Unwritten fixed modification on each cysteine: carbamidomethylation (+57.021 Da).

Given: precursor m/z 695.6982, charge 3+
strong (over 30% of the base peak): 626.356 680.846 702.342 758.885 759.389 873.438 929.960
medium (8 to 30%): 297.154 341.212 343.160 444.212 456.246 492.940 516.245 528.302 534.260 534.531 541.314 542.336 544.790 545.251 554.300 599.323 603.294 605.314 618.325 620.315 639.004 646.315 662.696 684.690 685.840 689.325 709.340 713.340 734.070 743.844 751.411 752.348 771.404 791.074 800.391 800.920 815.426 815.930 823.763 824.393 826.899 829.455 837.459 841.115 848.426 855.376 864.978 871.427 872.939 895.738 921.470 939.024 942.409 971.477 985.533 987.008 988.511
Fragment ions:
| m/z | ion |
|---|---|
| 343.160 | int LND |
| 456.246 | b4 |
| 702.342 | y12^2 |
| 752.348 | y6-17 |
| 758.885 | y13^2 |
| 759.389 | y13^2 isotope |
| 815.426 | y14^2 |
| 815.930 | y14^2 isotope |
| 872.939 | y15^2 |
| 873.438 | y15^2 isotope |
| 929.960 | y16^2 |
| 971.477 | y8 |
Leading candidate: LLNDIITSMITTSSYEKR 90%
Mods: none
Elemental formula: C90H153N23O31S
Mass error: -4.6 ppm
Intensity explained: 36%
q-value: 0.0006
Measured neutral mass: 2084.073 Da
Order not fixed by the main ion series: T7-I10, T11-R18

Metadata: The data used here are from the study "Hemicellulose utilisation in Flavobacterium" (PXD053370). The material is from Flavobacterium sp. F52. Recorded for this sample: strain: DSM2064 (UW101); material: whole cells; medium: minimal A medium with glucose. The digesting enzyme was trypsin. Tandem mass spectra were obtained on Orbitrap Fusion.